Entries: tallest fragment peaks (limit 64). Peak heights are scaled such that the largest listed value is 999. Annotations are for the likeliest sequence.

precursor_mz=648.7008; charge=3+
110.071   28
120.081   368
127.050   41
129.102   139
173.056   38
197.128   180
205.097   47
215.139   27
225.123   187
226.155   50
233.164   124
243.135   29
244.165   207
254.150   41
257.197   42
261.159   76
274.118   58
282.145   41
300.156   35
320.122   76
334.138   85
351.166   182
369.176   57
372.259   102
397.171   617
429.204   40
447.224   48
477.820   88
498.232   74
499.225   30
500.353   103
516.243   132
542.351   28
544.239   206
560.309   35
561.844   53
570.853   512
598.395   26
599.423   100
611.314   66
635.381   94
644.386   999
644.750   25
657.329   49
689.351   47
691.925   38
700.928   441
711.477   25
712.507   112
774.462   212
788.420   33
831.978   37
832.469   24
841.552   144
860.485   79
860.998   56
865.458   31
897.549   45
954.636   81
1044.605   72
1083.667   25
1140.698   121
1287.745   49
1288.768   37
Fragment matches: 644.386 -> y11++, 397.171 -> b4, 570.853 -> y10++, 700.928 -> y12++, 120.081 -> imm. F, 774.462 -> y13++, 244.165 -> y2, 544.239 -> b5, 225.123 -> b2, 197.128 -> a2, 841.552 -> y7, 129.102 -> y1-H2O, 516.243 -> a5, 233.164 -> FL-CO internal, 1140.698 -> y10, 712.507 -> y6, 500.353 -> y4, 372.259 -> y3, 599.423 -> y5, 635.381 -> y11-H2O++, 477.820 -> y8++, 334.138 -> FGE internal, 954.636 -> y8, 860.485 -> y15++, 261.159 -> FL internal, 320.122 -> GDF internal, 369.176 -> a4, 561.844 -> y10-H2O++, 226.155 -> y2-H2O, 657.329 -> b6, 447.224 -> LFGE internal, 205.097 -> FG internal, 257.197 -> KK internal, 282.145 -> b3, 254.150 -> a3, 691.925 -> y12-H2O++, 173.056 -> GD internal, 831.978 -> y14++, 300.156 -> GEL internal, 243.135 -> EL internal, 215.139 -> EL-CO internal, 1083.667 -> y9
Candidate sequences:
- (pyro)-QLGDFLFGELELVKKPK 0.99
PTMs: cyclisation to pyroglutamate on the N-terminus
Formula: C93H146N20O25
Theoretical neutral mass: 1943.0768 Da
Error: +1.9 ppm
Intensity explained: 86%
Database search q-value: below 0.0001
Species: Akkermansia muciniphila
Observed mass: 1943.081 Da

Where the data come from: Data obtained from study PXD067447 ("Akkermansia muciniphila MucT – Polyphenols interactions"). Taxonomy: Akkermansia muciniphila ATCC BAA-835. The sample: strain: MucT (ATCC BAA-835); material: cells; medium: basal medium; treatment: vehicle control; time: 21 h. Digestion: trypsin. Instrument used: Orbitrap Exploris 480. Fragmentation used: HCD.